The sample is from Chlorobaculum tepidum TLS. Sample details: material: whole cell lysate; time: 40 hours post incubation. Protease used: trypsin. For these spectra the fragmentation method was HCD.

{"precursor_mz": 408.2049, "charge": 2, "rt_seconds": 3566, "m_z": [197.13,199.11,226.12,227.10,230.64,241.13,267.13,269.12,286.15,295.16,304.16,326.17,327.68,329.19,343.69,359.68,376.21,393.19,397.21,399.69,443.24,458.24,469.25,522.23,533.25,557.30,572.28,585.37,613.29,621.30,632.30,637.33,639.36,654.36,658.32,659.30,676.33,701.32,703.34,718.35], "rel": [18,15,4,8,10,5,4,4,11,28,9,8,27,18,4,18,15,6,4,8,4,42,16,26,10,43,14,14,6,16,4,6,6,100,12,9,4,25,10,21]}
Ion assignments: 393.19 [y3], 522.23 [y4], 621.30 [y5], 718.35 [y6], 359.68 [y6^2], 329.19 [y3-64], 458.24 [y4-64], 557.30 [y5-64], 654.36 [y6-64], 701.32 [y6-17], 327.68 [y6-64^2], 376.21 [parent-64^2], 399.69 [parent-17^2]
Top hit: PPVEAM(+15.99)R
ID confidence: 90%
Formula: C34H58N10O11S; Monoisotopic mass: 814.4007 Da; Precursor error: -6.7 ppm; Matched intensity: 59%; Cleavages seen: 4 of 6; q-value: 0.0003; Species: Chlorobaculum tepidum; Measured neutral mass: 814.395 Da; Specificity: one end was not made by the enzyme; Order taken from the database: A5-R7